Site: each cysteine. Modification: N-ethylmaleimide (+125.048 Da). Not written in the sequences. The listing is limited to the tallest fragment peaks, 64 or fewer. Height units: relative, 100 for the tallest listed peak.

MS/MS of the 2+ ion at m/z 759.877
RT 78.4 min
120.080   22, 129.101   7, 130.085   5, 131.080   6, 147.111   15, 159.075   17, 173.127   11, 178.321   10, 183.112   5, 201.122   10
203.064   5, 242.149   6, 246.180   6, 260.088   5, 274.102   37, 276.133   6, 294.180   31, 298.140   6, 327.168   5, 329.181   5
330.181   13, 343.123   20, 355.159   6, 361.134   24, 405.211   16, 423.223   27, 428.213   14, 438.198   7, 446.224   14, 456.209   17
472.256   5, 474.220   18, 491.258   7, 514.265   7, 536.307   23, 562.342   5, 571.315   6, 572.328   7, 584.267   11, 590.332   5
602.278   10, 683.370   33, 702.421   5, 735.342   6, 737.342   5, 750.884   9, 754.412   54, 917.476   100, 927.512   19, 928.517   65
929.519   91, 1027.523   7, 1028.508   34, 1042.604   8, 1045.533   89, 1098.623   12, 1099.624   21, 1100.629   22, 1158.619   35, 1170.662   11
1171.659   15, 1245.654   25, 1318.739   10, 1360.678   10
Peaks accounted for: 147.111 = y1 +K; 294.180 = y2 +F; 423.223 = y3 +E; 536.307 = y4 +I; 683.370 = y5 +F; 754.412 = y6 +A; 917.476 = y7 +Y; 1045.533 = y8 +Q; 1158.619 = y9 +L; 1245.654 = y10 +S; 1360.678 = y11 +D; 159.075 = b2 +TG; 274.102 = b3 +D; 361.134 = b4 +S; 474.220 = b5 +L; 602.278 = b6 +Q; 129.101 = y1-H2O; 130.085 = y1-NH3; 405.211 = y3-H2O; 1027.523 = y8-H2O; 1028.508 = y8-NH3; 514.265 = y8-H2O²⁺; 343.123 = b4-H2O; 456.209 = b5-H2O; 584.267 = b6-H2O; 131.080 = a2; 446.224 = a5; 173.127 = internal SL-CO; 183.112 = internal SL-H2O; 201.122 = internal SL; 203.064 = internal DS; 242.149 = internal LQ; 260.088 = internal GDS; 329.181 = internal SLQ; 120.080 = immonium F
Leading candidate: TGDSLQYAFIEFK
Probability correct: 99%
Modifications: none
Formula: C71H103N15O22
Theoretical neutral mass: 1517.7402 Da
Share of listed intensity explained: 65%
Cleavages seen: 11 of 12
Neutral mass: 1517.739 Da
Stretches of unproven order: T1-G2

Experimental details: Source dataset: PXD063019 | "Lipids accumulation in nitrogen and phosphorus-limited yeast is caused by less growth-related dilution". Organisms in this study: Yarrowia lipolytica and Rhodotorula toruloides. Experimental condition: strain: IFO0880; material: cells; method: label-free data-dependent acquisition, Orbitrap Fusion Lumos. Protein cleavage by trypsin. The technique used to fragment the peptides was HCD.